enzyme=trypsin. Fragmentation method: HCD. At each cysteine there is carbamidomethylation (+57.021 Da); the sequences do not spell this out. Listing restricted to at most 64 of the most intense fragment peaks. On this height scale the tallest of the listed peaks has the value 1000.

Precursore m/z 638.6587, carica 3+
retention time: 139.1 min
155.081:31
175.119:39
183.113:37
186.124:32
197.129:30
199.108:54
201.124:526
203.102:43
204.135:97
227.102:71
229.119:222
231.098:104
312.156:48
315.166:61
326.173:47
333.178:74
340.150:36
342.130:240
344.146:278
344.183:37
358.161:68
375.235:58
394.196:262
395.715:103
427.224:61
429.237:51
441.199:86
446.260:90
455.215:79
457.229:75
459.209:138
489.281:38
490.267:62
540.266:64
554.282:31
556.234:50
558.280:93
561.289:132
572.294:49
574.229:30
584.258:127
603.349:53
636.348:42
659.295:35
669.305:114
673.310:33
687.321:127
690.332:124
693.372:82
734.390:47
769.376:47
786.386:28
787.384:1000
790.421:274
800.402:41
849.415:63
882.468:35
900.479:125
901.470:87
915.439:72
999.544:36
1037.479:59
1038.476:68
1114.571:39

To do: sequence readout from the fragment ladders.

The precursor m/z of 638.6587 at charge 3+ translates to a neutral mass of 1912.954 Da.

y series read C-terminus first; origin at water plus a proton (19.018):
y2 204.135: +185.117 = a mass that would fit G + K
y3 333.178: +129.043 = E
y4 446.260: +113.082 = L/I
y5 561.289: +115.029 = D
y6 690.332: +129.043 = E
y7 787.384: +97.052 = P
y9 999.544: +212.160 = a mass that would fit L/I + V
y10 1114.571: +115.027 = D
MH+ minus the last y ion: 799.39 = residues not identified by this step

b series (read from the N-terminus; start 1.007, a proton):
b2 229.119: +228.112 = a mass that would fit D + L/I, or E + V, or M + P
b3 344.146: +115.027 = D
b4 457.229: +113.083 = L/I
b5 558.280: +101.051 = T
b6 687.321: +129.041 = E
b7 800.402: +113.081 = L/I
b8 915.439: +115.037 = D

These steps get as far as (228.112 Da)DLTELD(212.160 Da)PEDLE(185.117 Da), leaving the gaps open. Mass does not tell L from I, so L stands for either.

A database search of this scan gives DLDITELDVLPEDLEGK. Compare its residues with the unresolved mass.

Gap 228.112 -> DL (228.111)
Gap 212.160 -> VL (212.152)
Gap 185.117 -> GK (185.116)
Whole peptide: calculated 1912.952 Da, measured 1912.954.

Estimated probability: 0.99
Labelled peaks:
ion	m/z
y7+	787.384
a2+	201.124
b3+	344.146
y7++	394.196
internal-PED	342.130
b2+	229.119
internal-DITE	459.209
y5+	561.289
b6+	687.321
internal-PEDLE	584.258
y6+	690.332
b6-H2O+	669.305
internal-TE	231.098
y2+	204.135
b5+	558.280
y4+	446.260
internal-LPED	455.215
b4+	457.229
y3+	333.178
b8+	915.439
internal-PE	227.102
internal-ELD	358.161
b5-H2O+	540.266
y3-H2O+	315.166
internal-PE-CO	199.108
y4-NH3+	429.237
y7-H2O+	769.376
internal-ITE-H2O	326.173
internal-TE-CO	203.102
b7+	800.402
y10+	1114.571
internal-ITE	344.183
internal-ELD-H2O	340.150
y9+	999.544
y8-H2O+	882.468
y6-NH3+	673.310
y2-H2O+	186.124
Probably co-isolated: FGLPEVSLGLIPGFGGTVR/3 at m/z 639.36, with y1+ 175.119, y3+ 375.235, y5+ 489.281, y6+ 636.348, y7+ 693.372, y8+ 790.421, b9+ 900.479